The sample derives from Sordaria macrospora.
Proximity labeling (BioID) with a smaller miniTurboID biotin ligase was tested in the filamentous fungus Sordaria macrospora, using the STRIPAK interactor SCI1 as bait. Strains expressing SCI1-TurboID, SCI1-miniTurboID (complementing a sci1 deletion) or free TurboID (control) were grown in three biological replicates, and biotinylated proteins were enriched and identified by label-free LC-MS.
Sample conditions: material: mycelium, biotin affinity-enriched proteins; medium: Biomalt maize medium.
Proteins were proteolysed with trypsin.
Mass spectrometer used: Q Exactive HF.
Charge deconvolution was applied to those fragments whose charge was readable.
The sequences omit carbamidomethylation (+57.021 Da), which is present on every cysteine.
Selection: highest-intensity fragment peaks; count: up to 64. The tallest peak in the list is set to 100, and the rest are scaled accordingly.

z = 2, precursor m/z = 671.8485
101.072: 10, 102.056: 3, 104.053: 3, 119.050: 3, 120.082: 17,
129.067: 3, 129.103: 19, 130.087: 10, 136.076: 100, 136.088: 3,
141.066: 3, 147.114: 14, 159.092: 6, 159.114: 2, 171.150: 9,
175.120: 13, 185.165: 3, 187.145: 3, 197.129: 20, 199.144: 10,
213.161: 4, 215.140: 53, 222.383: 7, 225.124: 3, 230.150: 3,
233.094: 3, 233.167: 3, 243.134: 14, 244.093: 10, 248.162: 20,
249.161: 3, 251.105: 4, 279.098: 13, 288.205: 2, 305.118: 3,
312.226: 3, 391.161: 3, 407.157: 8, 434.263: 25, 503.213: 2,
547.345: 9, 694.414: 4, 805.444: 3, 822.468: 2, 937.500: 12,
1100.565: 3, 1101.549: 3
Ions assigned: {"147.114": "y1 +K", "248.162": "y2 +T", "434.263": "y4 +SV", "547.345": "y5 +I", "694.414": "y6 +F", "822.468": "y7 +Q", "937.500": "y8 +D", "1100.565": "y9 +Y", "243.134": "b2 +EL", "129.103": "y1-18", "130.087": "y1-17", "230.150": "y2-18", "805.444": "y7-17", "225.124": "b2-18", "503.213": "b4-18", "102.056": "a1", "215.140": "a2", "244.093": "int. DQ", "251.105": "int. YD-28", "279.098": "int. YD", "391.161": "int. DQF", "407.157": "int. YDQ", "101.072": "Imm-Q", "120.082": "Imm-F", "136.076": "Imm-Y"}
Proposed sequence: ELYDQFISVTK
Conf.: almost certain
Mods: none | Cleavages seen: 8 of 10 | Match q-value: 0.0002 | Source protein: Phosphatidylserine decarboxylase proenzyme 2 (PSD2, A0A8S9A5E1) | Residues: 180-190 | Organism: Sordaria macrospora | Observed mass: 1341.682 Da | Residues whose order the peaks leave open: E1-L2, S8-V9